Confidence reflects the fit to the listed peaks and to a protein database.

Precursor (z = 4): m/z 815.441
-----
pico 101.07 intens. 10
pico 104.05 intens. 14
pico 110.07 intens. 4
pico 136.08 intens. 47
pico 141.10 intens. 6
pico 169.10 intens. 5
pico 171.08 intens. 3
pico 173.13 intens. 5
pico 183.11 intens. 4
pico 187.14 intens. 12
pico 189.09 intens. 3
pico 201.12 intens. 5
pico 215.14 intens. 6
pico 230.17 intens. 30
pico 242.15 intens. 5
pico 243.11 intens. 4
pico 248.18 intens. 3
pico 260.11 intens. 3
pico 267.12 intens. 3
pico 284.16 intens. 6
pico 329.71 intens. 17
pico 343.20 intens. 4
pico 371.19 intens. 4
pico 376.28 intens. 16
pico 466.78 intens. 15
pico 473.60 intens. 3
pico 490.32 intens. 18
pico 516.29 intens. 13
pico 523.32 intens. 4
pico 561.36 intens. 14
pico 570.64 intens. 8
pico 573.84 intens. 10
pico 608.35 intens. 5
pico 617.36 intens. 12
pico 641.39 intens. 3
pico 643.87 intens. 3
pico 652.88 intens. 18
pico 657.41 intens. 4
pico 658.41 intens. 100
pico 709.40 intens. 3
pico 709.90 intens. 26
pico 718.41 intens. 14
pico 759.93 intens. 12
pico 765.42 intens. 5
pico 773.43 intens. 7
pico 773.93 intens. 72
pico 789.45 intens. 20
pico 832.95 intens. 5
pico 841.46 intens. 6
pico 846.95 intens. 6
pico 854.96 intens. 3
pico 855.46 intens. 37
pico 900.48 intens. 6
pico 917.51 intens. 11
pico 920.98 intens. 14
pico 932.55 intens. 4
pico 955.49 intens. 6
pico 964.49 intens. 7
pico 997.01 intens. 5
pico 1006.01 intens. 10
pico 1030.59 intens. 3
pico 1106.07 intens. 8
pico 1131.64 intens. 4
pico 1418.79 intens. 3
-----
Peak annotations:
376.28	y1 +K[+229.1629]
490.32	y2 +N
561.36	y3 +A
658.41	y4 +P
329.71	y4²⁺
789.45	y5 +M
917.51	y6 +Q
1030.59	y7 +I
1131.64	y8 +T
932.55	b4
466.78	b4²⁺
523.32	b5²⁺ +L
573.84	b6²⁺ +T
617.36	b7²⁺ +S
652.88	b8²⁺ +A
1418.79	b9 +N
709.90	b9²⁺
773.93	b10²⁺ +Q
855.46	b11²⁺ +Y
920.98	b12²⁺ +M
964.49	b13²⁺ +S
641.39	y4-NH3
900.48	y6-NH3
608.35	b7-H2O²⁺
643.87	b8-H2O²⁺
765.42	b10-NH3²⁺
846.95	b11-NH3²⁺
955.49	b13-H2O²⁺
1006.01	b14-H2O²⁺
1106.07	b16-H2O²⁺
141.10	PA-CO internal
169.10	PA internal
171.08	TS-H2O internal
173.13	TV-CO internal
183.11	TV-H2O internal
187.14	LT-CO internal
189.09	TS internal
201.12	TV internal
215.14	LT internal
242.15	IQ internal
243.11	NQ internal
260.11	QM internal
343.20	TIQ internal
101.07	imm. Q
104.05	imm. M
136.08	imm. Y
230.17	cleaved tag
Matches: {"[+229.1629]-EK[+229.1629]TDLTSANQYMSTVTIQMPANK[+229.1629]": 0.99}
Intensity explained: 86%; Bond coverage: 18 of 22; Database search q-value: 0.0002; Protein: Complement C3 (C3, A0A8C0NYP3); Protein positions: 122-144; Order taken from the database: E1-D4, T14-V15

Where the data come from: The sample was prepared from Canis lupus familiaris. The sample: material: blood plasma. Peptides were generated by digestion with trypsin. For these measurements the instrument was Q Exactive Plus.